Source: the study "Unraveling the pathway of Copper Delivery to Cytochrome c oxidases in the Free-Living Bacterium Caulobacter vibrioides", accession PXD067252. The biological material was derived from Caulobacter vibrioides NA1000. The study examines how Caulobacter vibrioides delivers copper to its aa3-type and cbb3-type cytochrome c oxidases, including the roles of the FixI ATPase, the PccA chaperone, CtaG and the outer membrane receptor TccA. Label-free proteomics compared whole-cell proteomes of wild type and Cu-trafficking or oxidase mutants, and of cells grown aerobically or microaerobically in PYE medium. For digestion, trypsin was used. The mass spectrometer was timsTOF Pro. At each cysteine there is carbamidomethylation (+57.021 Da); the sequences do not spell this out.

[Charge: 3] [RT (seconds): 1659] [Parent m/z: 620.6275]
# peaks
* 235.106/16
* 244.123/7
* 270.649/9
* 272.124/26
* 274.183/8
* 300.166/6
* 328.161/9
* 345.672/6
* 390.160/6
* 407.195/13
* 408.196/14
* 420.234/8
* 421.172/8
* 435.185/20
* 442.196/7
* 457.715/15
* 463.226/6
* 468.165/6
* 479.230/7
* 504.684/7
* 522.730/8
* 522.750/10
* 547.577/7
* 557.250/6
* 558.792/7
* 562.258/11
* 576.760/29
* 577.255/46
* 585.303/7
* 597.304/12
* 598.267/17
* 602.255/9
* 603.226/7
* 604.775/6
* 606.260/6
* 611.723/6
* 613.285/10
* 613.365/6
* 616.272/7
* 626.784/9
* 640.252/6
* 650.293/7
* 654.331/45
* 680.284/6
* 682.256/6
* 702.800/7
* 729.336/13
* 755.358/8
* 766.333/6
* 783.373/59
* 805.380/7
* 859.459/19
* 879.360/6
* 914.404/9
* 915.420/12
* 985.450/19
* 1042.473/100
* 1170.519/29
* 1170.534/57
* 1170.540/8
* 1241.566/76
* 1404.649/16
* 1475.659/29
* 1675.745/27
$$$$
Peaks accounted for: 274.183 = y2 +VR, 270.649 = y4++ +HE, 597.304 = y5 +G, 654.331 = y6 +G, 783.373 = y7 +E, 914.404 = y8 +M, 457.715 = y8++, 985.450 = y9 +A, 1042.473 = y10 +G, 1170.534 = y11 +Q, 1241.566 = y12 +A, 1404.649 = y13 +Y, 1475.659 = y14 +A, 1675.745 = y16 +AE, 729.336 = b15++, 766.333 = y7-NH3, 576.760 = y11-H2O++, 577.255 = y11-NH3++, 235.106 = AY internal, 272.124 = AEA internal, 328.161 = AQGA internal, 435.185 = AEAY internal
Sequence: ALAEAYAQGAMEGGHEVR
Estimated probability: 0.99
Monoisotopic mass: 1858.8632 Da
Precursor mass error: -1.4 ppm
Bond coverage: 14 of 17
Protein: NAD(P)H-quinone reductase (CCNA_00279, A0A0H3C375)
Location: 25-42
Organism: Caulobacter vibrioides
Order not shown by the fragments: A1-L2, A3-E4, V17-R18